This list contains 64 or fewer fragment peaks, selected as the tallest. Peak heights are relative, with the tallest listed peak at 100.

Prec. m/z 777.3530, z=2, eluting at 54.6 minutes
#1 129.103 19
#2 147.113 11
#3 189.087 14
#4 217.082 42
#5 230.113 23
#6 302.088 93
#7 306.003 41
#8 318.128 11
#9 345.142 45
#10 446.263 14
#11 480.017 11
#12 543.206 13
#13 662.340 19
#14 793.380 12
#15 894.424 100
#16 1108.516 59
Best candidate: SETQDVTMTDLGEK
P(correct): 99%
Modifications: none
Elemental formula: C62H104N16O28S
Monoisotopic mass: 1552.6927 Da
Mass error: -0.8 ppm
Intensity explained: 73%
Backbone bonds with an ion: 8 of 13
Protein: At5g10850 (T30N20_120, Q9LEV4)
Protein's organism: Arabidopsis thaliana
Measured neutral mass: 1552.691 Da
Peak labels:
894.424: y8
1108.516: y10
345.142: int. TQD
217.082: b2
230.113: int. TQ
662.340: y6
129.103: y1-H2O
189.087: a2
446.263: y4
543.206: b5-H2O
793.380: y7
318.128: b3
147.113: y1

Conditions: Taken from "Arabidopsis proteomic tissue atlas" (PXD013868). Sample organism: Arabidopsis thaliana. Experimental condition: strain: Columbia-0; genotype: wild type. The sample was digested using trypsin. Fragmentation by HCD; spectra measured on Q Exactive HF.